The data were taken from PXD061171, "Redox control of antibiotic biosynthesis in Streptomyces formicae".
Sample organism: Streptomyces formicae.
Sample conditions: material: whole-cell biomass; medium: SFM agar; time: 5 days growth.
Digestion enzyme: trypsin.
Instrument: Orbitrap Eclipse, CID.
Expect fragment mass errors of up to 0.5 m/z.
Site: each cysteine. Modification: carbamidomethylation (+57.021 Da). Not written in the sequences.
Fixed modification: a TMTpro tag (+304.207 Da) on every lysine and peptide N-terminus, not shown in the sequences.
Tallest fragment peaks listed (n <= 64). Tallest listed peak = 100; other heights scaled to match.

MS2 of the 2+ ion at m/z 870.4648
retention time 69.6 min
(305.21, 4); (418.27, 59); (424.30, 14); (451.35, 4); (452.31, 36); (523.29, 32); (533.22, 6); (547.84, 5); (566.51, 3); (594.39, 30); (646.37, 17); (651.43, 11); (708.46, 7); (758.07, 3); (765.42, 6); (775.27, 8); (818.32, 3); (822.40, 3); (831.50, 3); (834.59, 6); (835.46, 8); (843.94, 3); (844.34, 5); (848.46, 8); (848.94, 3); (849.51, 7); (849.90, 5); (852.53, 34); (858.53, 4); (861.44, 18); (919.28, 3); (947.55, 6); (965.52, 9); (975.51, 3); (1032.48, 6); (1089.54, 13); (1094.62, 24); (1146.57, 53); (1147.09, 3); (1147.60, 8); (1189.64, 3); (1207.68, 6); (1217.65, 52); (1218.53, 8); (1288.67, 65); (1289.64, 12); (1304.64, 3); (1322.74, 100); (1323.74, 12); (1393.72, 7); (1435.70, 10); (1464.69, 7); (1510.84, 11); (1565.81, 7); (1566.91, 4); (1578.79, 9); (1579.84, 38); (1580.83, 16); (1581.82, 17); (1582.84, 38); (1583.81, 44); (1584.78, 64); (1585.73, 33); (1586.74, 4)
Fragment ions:
418.27  y4
533.22  y5
646.37  y6
775.27  y7
975.51  y9
1032.48  y10
1089.54  y11
1146.57  y12
1217.65  y13
1288.67  y14
452.31  b1
523.29  b2
594.39  b3
651.43  b4
708.46  b5
765.42  b6
852.53  b7
965.52  b8
1094.62  b9
1207.68  b10
1322.74  b11
1393.72  b12
1464.69  b13
1565.81  b14
834.59  b7-H2O
835.46  b7-NH3
947.55  b8-H2O
1189.64  b10-H2O
1304.64  b11-H2O
424.30  a1
566.51  a3
861.44  prec-H2O++
1218.53  y13 M+1
1289.64  y14 M+1
1323.74  b11 M+1
1566.91  b14 M+1
Ranking:
#1 FAAGGGSIELDAATR (confidence 99%)
Mods: only the fixed ones | Monoisotopic mass: 1738.9175 Da | Matched intensity: 66% | From protein: DUF2252 domain-containing protein (KY5_2043, A0A291Q5P5) | Position in protein: 206-220 | Protein's organism: Streptomyces formicae